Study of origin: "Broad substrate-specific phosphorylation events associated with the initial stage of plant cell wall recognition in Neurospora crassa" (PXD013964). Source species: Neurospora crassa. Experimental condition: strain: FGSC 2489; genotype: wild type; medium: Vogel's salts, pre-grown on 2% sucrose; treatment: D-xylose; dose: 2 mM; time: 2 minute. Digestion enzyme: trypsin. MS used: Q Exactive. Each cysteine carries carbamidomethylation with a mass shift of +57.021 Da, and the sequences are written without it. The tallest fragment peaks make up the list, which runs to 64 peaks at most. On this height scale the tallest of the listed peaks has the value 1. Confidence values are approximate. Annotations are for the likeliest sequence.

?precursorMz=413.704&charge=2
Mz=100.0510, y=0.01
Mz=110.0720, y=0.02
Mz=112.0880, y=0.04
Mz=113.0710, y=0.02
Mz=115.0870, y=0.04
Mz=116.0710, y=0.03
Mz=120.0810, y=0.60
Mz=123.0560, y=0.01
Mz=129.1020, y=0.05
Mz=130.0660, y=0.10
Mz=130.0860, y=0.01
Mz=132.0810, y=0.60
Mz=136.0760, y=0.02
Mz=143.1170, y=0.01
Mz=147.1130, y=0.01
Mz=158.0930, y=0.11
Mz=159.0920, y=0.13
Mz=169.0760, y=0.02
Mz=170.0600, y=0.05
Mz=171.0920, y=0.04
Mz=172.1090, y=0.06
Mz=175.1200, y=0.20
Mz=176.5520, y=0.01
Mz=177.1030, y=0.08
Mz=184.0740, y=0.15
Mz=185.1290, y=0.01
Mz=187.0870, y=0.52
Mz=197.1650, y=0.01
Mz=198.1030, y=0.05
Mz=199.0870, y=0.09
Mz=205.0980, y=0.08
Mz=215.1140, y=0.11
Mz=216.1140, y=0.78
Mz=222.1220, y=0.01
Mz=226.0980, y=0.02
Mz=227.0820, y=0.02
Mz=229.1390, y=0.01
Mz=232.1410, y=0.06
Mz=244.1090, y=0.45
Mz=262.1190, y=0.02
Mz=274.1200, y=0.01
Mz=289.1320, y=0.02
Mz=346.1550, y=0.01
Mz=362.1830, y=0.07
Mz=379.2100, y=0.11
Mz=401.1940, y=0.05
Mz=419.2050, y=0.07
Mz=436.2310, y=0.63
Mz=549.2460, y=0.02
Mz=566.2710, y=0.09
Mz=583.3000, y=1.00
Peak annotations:
y1 +R 175.1200
y2 +G 232.1410
y3 +F 379.2100
y4 +G 436.2310
y5 +F 583.3000
b2 +GW 244.1090
y1-NH3 158.0930
y2-NH3 215.1140
y3-NH3 362.1830
y4-NH3 419.2050
y5-NH3 566.2710
b2-H2O 226.0980
a2 216.1140
int FG-CO 177.1030
int FG 205.0980
int GFG 262.1190
imm(R-NH3) 112.0880
imm(F) 120.0810
imm(W) 159.0920
Shortlist: {"GWFGFGR": "firm"}
Theoretical neutral mass: 825.3922 Da; Explained intensity: 69%; Bonds covered: 5 of 6; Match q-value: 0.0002; Protein match: Signal recognition particle subunit SRP68 (NCU10927, A7UWE1); Location: 624-630; Order not fixed by the main ion series: G1-W2